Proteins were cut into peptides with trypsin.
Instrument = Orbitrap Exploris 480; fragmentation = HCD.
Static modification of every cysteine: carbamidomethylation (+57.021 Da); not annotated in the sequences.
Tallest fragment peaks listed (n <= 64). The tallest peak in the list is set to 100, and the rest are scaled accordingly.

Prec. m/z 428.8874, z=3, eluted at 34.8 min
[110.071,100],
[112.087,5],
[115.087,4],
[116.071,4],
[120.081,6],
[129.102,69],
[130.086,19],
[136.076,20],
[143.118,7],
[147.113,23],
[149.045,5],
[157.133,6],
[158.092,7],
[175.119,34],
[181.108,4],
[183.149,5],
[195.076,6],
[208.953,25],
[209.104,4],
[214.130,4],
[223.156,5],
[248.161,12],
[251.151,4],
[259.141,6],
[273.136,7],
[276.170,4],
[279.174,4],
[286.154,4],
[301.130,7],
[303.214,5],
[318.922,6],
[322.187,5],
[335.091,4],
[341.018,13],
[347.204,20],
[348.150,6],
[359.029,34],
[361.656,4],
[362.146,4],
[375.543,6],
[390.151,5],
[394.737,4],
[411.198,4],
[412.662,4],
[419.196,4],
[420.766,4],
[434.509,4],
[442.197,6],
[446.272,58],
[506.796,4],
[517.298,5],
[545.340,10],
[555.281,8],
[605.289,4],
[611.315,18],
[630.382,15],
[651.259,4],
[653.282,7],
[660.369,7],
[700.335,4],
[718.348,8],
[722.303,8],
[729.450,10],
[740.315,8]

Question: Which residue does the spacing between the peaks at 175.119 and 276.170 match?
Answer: Observed 101.051, residue mass 101.048, matched to threonine (T).

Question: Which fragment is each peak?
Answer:
  175.119 y_1
  276.170 y_2
  347.204 y_3
  446.272 y_4
  545.340 y_5
  322.187 b_3
  653.282 b_6
  740.315 b_7
  158.092 y_1-NH3
  259.141 y_2-NH3
  722.303 b_7-H2O
  361.656 b_7-H2O 2+
  362.146 b_7-NH3 2+
  157.133 a_2
  110.071 immonium H
  112.087 immonium R-NH3

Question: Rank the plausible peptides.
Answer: IAHGCNSVVATR
Estimated confidence: almost certain, 99%

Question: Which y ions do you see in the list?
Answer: y1, y2, y3, y4 and y5.